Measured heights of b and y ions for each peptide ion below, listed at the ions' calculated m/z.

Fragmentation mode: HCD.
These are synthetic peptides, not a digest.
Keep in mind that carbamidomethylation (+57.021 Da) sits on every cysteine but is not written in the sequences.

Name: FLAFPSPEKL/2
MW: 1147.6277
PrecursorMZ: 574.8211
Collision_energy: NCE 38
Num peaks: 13
132.102 2 y1
260.197 42 y2
261.160 100 b2
332.197 37 b3
335.692 5 y6^2
389.239 5 y3
479.265 1 b4
486.292 80 y4
573.324 18 y5
670.377 62 y6
817.445 18 y7
888.483 19 y8
1001.567 4 y9

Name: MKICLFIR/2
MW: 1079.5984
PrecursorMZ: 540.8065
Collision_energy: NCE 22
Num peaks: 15
175.119 9 y1
260.143 47 b2
288.203 3 y2
373.227 21 b3
411.239 2 y6^2
435.271 7 y3
475.286 19 y7^2
533.257 5 b4
548.355 9 y4
646.341 4 b5
708.386 41 y5
793.410 2 b6
821.470 100 y6
906.494 4 b7
949.565 8 y7

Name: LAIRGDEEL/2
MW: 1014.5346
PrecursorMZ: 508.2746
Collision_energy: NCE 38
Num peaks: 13
132.102 83 y1
185.128 26 b2
261.145 1 y2
298.213 2 b3
313.685 2 b6^2
454.314 17 b4
511.335 3 b5
626.362 100 b6
718.337 17 y6
755.405 97 b7
831.421 35 y7
884.447 61 b8
902.458 32 y8

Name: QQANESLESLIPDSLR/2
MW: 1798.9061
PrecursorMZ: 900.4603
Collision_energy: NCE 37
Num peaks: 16
175.119 23 y1
257.124 12 b2
288.203 4 y2
328.162 5 b3
375.235 67 y3
490.262 4 y4
587.315 100 y5
700.399 21 y6
813.483 11 y7
900.515 42 y8
1029.557 27 y9
1142.642 16 y10
1229.674 28 y11
1358.716 9 y12
1472.759 10 y13
1543.796 16 y14

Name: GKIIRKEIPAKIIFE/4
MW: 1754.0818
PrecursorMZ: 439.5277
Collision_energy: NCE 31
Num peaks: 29
148.060 100 y1
186.124 35 b2
284.700 1 b5^2
295.129 24 y2
299.208 16 b3
313.543 5 b8^3
345.894 4 b9^3
348.748 3 b6^2
369.573 2 b10^3
409.245 8 y7^2
412.271 10 b11^3
413.269 19 b7^2
449.966 25 b12^3
469.811 53 b8^2
487.661 23 b13^3
518.337 6 b9^2
536.683 4 b14^3
553.856 17 b10^2
568.393 7 b5
617.903 57 b11^2
649.392 4 y5
674.445 42 b12^2
696.488 2 b6
720.429 3 y6
730.987 5 b13^2
817.482 2 y7
825.531 9 b7
938.615 16 b8
1106.704 2 b10

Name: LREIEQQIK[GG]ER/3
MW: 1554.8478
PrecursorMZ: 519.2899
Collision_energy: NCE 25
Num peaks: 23
175.119 7 y1
270.192 2 b2
273.653 4 y3^2
304.162 19 y2
321.184 9 b5^2
330.195 14 y4^2
385.214 31 b6^2
394.225 8 y5^2
399.235 3 b3
449.243 33 b7^2
458.254 5 y6^2
505.785 6 b8^2
512.319 25 b4
546.299 100 y3
626.854 4 b9^2
641.362 52 b5
659.383 67 y4
691.375 2 b10^2
769.420 33 b6
787.442 26 y5
897.479 35 b7
915.501 4 y6
1010.563 7 b8

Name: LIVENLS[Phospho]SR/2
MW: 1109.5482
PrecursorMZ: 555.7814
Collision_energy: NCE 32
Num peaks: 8
175.119 35 y1
227.175 100 b2
326.244 14 b3
542.233 9 y4
656.276 23 y5
785.319 21 y6
884.387 96 y7
997.471 9 y8

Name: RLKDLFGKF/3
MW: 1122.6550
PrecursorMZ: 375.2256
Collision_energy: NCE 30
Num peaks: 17
166.086 37 y1
199.647 3 b3^2
249.639 7 y4^2
257.161 65 b4^2
270.192 43 b2
294.181 28 y2
313.703 16 b5^2
351.203 51 y3
398.287 35 b3
479.795 13 b8^2
498.271 52 y4
513.314 100 b4
611.355 9 y5
626.398 13 b5
726.382 5 y6
773.467 12 b6
830.488 19 b7

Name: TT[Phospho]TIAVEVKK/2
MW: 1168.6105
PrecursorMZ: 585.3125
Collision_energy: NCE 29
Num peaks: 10
147.113 34 y1
275.208 21 y2
283.069 10 b2
374.276 16 y3
444.282 8 y8^2
503.319 22 y4
602.387 35 y5
673.424 100 y6
786.508 50 y7
887.556 37 y8

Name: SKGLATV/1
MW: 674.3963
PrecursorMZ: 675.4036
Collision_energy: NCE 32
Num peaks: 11
118.086 3 y1
216.134 55 b2
219.134 52 y2
273.156 31 b3
290.171 15 y3
386.240 70 b4
403.255 3 y4
457.277 100 b5
460.277 11 y5
558.325 68 b6
588.372 15 y6

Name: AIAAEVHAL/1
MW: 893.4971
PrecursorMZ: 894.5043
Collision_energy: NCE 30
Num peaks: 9
185.128 8 b2
256.166 14 b3
327.203 14 b4
340.198 100 y3
439.266 22 y4
456.245 39 b5
555.314 26 b6
692.373 63 b7
763.410 47 b8

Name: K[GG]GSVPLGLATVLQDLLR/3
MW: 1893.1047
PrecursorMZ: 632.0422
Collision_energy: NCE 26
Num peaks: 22
175.119 11 y1
288.203 11 y2
377.216 5 b7^2
379.232 9 y6^2
433.758 32 b8^2
469.277 24 b9^2
479.290 7 y8^2
486.267 12 b4
516.314 19 y4
519.801 26 b10^2
569.335 6 b11^2
644.373 53 y5
696.404 12 b6
753.425 53 b7
757.457 100 y6
856.525 35 y7
866.509 19 b8
937.547 20 b9
957.573 55 y8
1028.610 19 y9
1038.594 8 b10
1137.663 9 b11